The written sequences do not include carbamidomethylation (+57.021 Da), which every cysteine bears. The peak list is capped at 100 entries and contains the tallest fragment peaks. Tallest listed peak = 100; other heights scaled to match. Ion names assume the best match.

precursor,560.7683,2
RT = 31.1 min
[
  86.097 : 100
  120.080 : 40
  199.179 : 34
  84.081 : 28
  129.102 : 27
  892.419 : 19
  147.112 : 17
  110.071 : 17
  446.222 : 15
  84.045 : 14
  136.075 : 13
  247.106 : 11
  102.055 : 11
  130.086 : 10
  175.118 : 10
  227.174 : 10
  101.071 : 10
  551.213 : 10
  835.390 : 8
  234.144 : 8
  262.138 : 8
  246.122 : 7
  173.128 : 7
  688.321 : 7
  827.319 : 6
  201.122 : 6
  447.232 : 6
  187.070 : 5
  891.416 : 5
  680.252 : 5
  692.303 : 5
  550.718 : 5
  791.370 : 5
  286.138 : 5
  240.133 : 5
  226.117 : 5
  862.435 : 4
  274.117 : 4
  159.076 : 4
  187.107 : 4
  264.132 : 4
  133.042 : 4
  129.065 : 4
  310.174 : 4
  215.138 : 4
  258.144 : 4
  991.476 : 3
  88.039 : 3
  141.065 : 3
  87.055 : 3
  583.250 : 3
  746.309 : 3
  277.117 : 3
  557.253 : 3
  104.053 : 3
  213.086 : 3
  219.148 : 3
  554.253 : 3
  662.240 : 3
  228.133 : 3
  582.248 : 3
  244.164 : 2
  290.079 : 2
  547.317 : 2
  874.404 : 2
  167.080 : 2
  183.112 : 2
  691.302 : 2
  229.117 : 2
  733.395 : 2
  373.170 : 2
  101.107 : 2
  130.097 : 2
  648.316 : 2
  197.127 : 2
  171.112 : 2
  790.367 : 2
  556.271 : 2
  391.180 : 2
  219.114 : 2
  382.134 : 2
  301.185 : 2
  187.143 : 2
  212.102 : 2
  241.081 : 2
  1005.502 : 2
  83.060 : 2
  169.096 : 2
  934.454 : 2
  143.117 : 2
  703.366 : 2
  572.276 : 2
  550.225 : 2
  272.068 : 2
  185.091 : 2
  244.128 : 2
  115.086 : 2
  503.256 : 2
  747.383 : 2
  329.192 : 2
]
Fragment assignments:
147.112 y1
234.144 y2
446.222 y4
688.321 y6
835.390 y7
934.454 y8
187.070 b2
286.138 b3
129.102 y1-H2O
130.086 y1-NH3
556.271 y5-H2O
557.253 y5-NH3
159.076 a2
258.144 a3
84.045 Q-NH3 immonium
84.081 K-NH3 immonium
87.055 N immonium
88.039 D immonium
101.071 Q immonium
101.107 K immonium
120.080 F immonium
Possible identities: {"ADVFNQPDSK": "confident, 99%"}
Formula: C48H73N13O18; Intensity explained: 33%; Cleavages seen: 6 of 9; Protein: Heterogeneous nuclear ribonucleoprotein R (HNRNPR, A0A671XCU2); Location: 562-571; Species: Sparus aurata; Observed mass: 1119.522 Da
Looks chimeric with: IITVEDHYK (2+), giving b2 227.174, y2 310.174, y3 447.232, y5 691.302, y6 790.367, y7 891.416

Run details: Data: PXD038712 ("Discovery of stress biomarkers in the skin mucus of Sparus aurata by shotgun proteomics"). Sample source (organism): Sparus aurata. Sample conditions: material: skin mucus; treatment: hypoxia. Proteolytic enzyme: trypsin. What were the spectra measured on? Q Exactive.